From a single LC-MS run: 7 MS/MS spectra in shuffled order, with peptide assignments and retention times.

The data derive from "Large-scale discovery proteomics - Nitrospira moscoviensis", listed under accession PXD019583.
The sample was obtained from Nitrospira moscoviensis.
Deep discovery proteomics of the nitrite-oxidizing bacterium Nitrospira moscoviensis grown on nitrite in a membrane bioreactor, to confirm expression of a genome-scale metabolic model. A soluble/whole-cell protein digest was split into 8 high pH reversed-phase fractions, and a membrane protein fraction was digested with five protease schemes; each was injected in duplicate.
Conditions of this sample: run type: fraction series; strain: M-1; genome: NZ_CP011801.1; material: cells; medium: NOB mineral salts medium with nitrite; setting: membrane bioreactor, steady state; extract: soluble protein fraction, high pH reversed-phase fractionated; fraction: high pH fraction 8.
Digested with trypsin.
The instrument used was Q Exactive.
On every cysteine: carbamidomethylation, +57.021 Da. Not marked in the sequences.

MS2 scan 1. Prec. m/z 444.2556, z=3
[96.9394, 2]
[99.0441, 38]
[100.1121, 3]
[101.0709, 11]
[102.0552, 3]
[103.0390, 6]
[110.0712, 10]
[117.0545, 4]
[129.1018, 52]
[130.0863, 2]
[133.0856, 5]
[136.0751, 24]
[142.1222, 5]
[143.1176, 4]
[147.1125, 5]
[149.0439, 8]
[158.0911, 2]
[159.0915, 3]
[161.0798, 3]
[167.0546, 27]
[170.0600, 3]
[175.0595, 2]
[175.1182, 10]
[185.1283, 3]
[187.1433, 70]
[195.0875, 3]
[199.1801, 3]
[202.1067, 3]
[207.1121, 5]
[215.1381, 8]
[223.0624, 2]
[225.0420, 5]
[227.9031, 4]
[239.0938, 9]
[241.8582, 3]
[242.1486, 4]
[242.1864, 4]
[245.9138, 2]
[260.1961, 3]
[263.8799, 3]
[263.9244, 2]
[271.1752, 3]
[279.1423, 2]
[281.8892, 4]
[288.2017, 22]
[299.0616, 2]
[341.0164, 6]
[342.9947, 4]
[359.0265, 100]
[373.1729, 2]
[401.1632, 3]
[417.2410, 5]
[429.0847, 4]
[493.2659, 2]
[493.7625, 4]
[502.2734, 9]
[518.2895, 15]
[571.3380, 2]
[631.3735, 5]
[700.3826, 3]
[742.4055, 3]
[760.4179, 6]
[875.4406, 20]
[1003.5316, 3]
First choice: TIIKDELTEIR
Reliability: very high, 99%
Other possibilities: n/a
Matched peaks:
imm(E): 102.0552
y1-NH3: 158.0911
y1: 175.1182
a2: 187.1433
b2: 215.1381
y2-NH3: 271.1752
y2: 288.2017
y3: 417.2410
y8-H2O^2: 493.2659
y8-NH3^2: 493.7625
y8^2: 502.2734
y4: 518.2895
b5: 571.3380
y5: 631.3735
b6: 700.3826
y6-H2O: 742.4055
y6: 760.4179
y7: 875.4406
y8: 1003.5316
Retention time: 48.9 min

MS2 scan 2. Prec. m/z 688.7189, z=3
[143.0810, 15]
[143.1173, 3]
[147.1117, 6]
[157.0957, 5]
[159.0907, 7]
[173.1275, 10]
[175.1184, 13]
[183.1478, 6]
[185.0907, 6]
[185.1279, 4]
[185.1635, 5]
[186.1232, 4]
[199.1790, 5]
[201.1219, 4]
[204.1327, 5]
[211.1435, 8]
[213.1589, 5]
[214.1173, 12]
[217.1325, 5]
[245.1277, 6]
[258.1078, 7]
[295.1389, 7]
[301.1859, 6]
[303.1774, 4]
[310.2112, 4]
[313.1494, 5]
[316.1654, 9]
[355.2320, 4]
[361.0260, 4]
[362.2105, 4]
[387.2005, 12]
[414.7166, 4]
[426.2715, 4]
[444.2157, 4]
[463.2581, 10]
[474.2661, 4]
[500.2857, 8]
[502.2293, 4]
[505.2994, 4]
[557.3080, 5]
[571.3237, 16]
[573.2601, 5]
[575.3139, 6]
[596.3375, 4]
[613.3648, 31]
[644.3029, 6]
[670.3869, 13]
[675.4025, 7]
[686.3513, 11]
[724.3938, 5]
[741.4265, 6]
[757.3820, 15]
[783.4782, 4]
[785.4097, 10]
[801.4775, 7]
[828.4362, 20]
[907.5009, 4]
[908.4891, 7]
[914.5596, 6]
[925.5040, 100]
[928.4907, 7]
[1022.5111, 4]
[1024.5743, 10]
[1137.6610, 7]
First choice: AADPFAALAVLVPSQPLVER
Reliability: very high, 99%
Other possibilities: n/a
Matched peaks:
b2: 143.0810
int PS-CO: 157.0957
y1: 175.1184
int PL-CO: 183.1478
int PS: 185.0907
int AL: 185.1279
int VL-CO: 185.1635
int PL: 211.1435
int VL: 213.1589
int PF-CO: 217.1325
int PF: 245.1277
b3: 258.1078
int PSQ-H2O: 295.1389
int LVP: 310.2112
int PSQ: 313.1494
int PFA: 316.1654
int ALAV: 355.2320
y6-H2O^2: 362.2105
int PFAA: 387.2005
y8^2: 463.2581
int PFAAL: 500.2857
b5: 502.2293
int PFAALA: 571.3237
b6: 573.2601
y5-NH3: 596.3375
y5: 613.3648
b7: 644.3029
y6-NH3: 724.3938
y6: 741.4265
b8: 757.3820
y8-H2O: 907.5009
y8-NH3: 908.4891
y8: 925.5040
y9: 1024.5743
y10: 1137.6610
Retention time: 103.1 min

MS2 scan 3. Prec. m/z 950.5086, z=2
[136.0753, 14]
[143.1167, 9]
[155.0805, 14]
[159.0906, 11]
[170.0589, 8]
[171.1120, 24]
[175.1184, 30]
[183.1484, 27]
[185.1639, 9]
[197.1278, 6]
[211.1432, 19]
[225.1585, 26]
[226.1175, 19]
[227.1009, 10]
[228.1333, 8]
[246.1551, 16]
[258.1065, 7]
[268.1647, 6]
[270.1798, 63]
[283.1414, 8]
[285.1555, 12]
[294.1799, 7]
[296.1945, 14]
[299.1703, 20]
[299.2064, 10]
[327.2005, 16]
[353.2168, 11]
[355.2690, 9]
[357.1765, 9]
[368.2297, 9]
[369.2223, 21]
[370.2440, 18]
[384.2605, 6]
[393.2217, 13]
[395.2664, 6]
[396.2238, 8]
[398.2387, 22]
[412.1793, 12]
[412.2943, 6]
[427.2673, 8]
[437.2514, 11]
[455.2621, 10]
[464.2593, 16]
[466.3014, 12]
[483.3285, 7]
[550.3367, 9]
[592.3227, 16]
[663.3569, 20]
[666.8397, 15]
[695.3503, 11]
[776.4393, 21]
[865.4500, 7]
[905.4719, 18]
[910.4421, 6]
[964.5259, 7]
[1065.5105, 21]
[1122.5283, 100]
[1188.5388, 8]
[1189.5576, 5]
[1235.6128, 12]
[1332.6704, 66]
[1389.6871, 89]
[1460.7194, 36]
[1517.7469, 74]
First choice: LGVIGAGPIGCELAQAFAR
Reliability: very high, 99%
Other possibilities: n/a
Matched peaks:
a2: 143.1167
int GP: 155.0805
b2: 171.1120
y1: 175.1184
int PI-CO: 183.1484
int PI: 211.1432
int AGP: 226.1175
y2: 246.1551
int GPI: 268.1647
b3: 270.1798
int GAGP: 283.1414
int IGAG: 299.1703
int GVIG: 327.2005
y3: 393.2217
y4: 464.2593
b7-H2O: 550.3367
y5: 592.3227
y6: 663.3569
y12^2: 666.8397
y13^2: 695.3503
y7: 776.4393
y17^2: 865.4500
y8: 905.4719
y9: 1065.5105
y10: 1122.5283
y11: 1235.6128
y12: 1332.6704
y13: 1389.6871
y14: 1460.7194
y15: 1517.7469
Retention time: 100.2 min

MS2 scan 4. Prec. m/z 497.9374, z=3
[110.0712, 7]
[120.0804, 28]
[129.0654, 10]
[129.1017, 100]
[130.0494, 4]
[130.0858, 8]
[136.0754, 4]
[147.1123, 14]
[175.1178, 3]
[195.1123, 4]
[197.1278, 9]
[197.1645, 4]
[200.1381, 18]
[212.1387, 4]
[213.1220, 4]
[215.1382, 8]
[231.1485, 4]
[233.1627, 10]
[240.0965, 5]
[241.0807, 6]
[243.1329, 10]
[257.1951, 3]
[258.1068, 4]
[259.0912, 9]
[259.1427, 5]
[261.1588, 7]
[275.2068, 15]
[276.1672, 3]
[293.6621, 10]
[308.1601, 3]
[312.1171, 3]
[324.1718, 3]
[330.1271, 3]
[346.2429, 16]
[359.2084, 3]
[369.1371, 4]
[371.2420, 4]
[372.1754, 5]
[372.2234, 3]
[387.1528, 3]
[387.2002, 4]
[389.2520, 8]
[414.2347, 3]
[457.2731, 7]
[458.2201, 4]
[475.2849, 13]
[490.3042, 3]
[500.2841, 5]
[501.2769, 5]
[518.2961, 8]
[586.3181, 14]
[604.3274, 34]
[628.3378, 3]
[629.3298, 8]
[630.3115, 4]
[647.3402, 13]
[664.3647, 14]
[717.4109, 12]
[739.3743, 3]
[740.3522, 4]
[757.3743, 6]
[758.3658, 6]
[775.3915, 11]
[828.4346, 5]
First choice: KFLEEQIEEAKK
Reliability: very high, 99%
Other possibilities: n/a
Matched peaks:
imm(F): 120.0804
y1-H2O: 129.1017
y1-NH3: 130.0858
y1: 147.1123
int AK: 200.1381
int LE-CO: 215.1382
int FL-CO: 233.1627
int EQ-H2O: 240.0965
int EE-H2O: 241.0807
int LE: 243.1329
y2-H2O: 257.1951
int EQ: 258.1068
int EE: 259.0912
b2-NH3: 259.1427
int FL: 261.1588
y2: 275.2068
b2: 276.1672
y5-H2O^2: 293.6621
int EEA-H2O: 312.1171
b5^2: 324.1718
int EEA: 330.1271
y3: 346.2429
y6^2: 359.2084
b3-H2O: 371.2420
int LEE: 372.1754
b3-NH3: 372.2234
b3: 389.2520
y7-H2O^2: 414.2347
y4-H2O: 457.2731
int EEAK: 458.2201
y4: 475.2849
b4-H2O: 500.2841
b4: 518.2961
y5-H2O: 586.3181
y5: 604.3274
b5-H2O: 629.3298
b5-NH3: 630.3115
b5: 647.3402
y6: 717.4109
b6-NH3: 758.3658
b6: 775.3915
y7-NH3: 828.4346
Retention time: 32.8 min

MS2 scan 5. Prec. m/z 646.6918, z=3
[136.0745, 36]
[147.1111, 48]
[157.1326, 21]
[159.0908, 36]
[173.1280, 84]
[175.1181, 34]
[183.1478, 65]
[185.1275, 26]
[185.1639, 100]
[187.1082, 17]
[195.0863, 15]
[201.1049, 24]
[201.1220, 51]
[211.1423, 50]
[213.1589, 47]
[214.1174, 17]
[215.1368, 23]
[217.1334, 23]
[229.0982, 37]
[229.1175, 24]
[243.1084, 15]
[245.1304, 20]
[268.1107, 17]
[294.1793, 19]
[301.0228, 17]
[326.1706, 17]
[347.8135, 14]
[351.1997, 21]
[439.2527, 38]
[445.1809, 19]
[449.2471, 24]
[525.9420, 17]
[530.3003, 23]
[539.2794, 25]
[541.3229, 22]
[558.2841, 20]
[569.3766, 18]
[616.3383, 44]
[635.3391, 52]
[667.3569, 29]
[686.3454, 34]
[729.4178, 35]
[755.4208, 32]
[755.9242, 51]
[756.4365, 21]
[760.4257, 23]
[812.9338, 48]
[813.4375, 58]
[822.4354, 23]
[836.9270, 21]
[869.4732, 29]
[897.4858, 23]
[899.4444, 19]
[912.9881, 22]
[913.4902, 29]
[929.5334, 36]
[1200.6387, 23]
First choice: LSIDSLRPSALVFSTGFK
Reliability: very high, 99%
Other possibilities: n/a
Matched peaks:
y1: 147.1111
a2: 173.1280
b2: 201.1220
y2: 294.1793
y3: 351.1997
y5: 539.2794
y6: 686.3454
y14^2: 755.4208
y14^2 13C: 755.9242
y15^2: 812.9338
y15^2 13C: 813.4375
y16^2: 869.4732
y17^2: 912.9881
y17^2 13C: 913.4902
Retention time: 89.2 min

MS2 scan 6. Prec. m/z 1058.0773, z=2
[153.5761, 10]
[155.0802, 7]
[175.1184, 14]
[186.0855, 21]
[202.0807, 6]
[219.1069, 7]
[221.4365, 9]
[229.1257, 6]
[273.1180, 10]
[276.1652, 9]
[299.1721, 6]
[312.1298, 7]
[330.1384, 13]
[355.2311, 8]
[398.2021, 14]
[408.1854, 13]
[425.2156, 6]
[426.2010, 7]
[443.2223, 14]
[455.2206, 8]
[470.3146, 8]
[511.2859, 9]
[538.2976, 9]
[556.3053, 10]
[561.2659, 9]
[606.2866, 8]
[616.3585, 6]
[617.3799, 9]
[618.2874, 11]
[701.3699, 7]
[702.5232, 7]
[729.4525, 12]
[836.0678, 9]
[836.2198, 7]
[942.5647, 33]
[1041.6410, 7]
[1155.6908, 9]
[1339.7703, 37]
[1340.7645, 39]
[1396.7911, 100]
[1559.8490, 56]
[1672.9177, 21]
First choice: GSGQLLYGPSNVGGVLNLITR
Reliability: very high, 99%
Other possibilities: n/a
Matched peaks:
int GP: 155.0802
y1: 175.1184
int GQ: 186.0855
b3: 202.0807
int SGQ: 273.1180
y2: 276.1652
int GQL: 299.1721
b4-H2O: 312.1298
b4: 330.1384
int QLL: 355.2311
int PSNV: 398.2021
b5-H2O: 425.2156
b5-NH3: 426.2010
b5: 443.2223
int PSNVG: 455.2206
b6-H2O: 538.2976
b6: 556.3053
b7-H2O: 701.3699
y6: 729.4525
y9: 942.5647
y10: 1041.6410
y11: 1155.6908
y13: 1339.7703
y13 13C: 1340.7645
y14: 1396.7911
y15: 1559.8490
y16: 1672.9177
Retention time: 99.3 min

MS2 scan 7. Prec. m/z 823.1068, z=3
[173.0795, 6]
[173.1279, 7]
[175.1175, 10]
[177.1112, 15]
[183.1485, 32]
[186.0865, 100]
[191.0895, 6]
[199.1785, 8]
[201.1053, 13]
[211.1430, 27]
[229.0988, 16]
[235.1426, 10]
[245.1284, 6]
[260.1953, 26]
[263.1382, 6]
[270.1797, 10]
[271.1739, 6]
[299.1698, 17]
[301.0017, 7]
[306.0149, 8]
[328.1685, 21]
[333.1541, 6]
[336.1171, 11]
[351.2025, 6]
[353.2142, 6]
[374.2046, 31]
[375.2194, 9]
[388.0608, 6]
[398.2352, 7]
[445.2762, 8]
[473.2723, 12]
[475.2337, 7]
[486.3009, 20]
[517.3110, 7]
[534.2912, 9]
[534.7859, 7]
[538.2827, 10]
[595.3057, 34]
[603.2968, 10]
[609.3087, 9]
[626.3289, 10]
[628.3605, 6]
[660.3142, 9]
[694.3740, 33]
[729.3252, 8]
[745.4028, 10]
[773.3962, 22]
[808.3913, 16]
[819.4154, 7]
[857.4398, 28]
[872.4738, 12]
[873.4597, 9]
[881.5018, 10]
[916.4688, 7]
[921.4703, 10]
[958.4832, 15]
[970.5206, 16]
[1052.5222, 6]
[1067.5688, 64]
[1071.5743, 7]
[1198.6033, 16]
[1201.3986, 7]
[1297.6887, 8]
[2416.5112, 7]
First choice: ANLPMVFQGLVVMPLYVGYDLK
Reliability: very high, 99%
Other possibilities: n/a
Matched peaks:
int LP-CO: 183.1485
b2: 186.0865
int PM-CO: 201.1053
int LP: 211.1430
int PM: 229.0988
int YV-CO: 235.1426
y2: 260.1953
int YV: 263.1382
int GLV: 270.1797
a3: 271.1739
b3: 299.1698
int PMV: 328.1685
int FQG: 333.1541
int GYD: 336.1171
int PLY: 374.2046
y3: 375.2194
int QGLV: 398.2352
int PLYV: 473.2723
int PMVF: 475.2337
y9^2: 534.2912
y4: 538.2827
y5: 595.3057
int PMVFQ: 603.2968
b6-NH3: 609.3087
b6: 626.3289
int PMVFQG: 660.3142
y6: 694.3740
a7: 745.4028
b7: 773.3962
y7: 857.4398
b9: 958.4832
y8: 970.5206
y9: 1067.5688
b10: 1071.5743
y10: 1198.6033
y11: 1297.6887
Retention time: 105.6 min